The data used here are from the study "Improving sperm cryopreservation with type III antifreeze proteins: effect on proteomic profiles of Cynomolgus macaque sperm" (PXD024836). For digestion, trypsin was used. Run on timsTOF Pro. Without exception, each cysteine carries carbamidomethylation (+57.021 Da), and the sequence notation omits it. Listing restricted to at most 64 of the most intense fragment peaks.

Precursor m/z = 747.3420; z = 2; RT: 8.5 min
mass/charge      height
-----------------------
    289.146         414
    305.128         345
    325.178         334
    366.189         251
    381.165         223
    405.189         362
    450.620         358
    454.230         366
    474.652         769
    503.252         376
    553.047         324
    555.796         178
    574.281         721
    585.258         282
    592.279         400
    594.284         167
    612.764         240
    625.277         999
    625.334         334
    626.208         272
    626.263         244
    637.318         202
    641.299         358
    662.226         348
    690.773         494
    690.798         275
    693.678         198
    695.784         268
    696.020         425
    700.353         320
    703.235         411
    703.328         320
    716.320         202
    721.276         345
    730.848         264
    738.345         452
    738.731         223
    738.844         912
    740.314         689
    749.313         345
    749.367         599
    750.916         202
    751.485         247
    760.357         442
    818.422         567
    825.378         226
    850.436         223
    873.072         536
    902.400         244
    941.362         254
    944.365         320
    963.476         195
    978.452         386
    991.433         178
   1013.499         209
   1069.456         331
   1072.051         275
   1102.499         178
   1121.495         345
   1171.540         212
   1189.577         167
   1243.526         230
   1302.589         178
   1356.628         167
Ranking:
* HGQGTYLYAE[Dehydrated]TGSK | 0.55
* HGQGTYLYAET[Dehydrated]GSK | 0.15
* HGQGTYLYAETGS[Dehydrated]K | 0.10
Fragment annotation (first sequence): 738.844 (precursor-NH3++); 574.281 (y6+); 738.345 (precursor-H2O++); 503.252 (y5+); 641.299 (y12-H2O++); 626.263 (b6-H2O+); 902.400 (b8-H2O+); 1243.526 (b12-NH3+); 850.436 (y8+); 1171.540 (y11+); 1013.499 (y9+); 1102.499 (b10+); 1356.628 (y13+)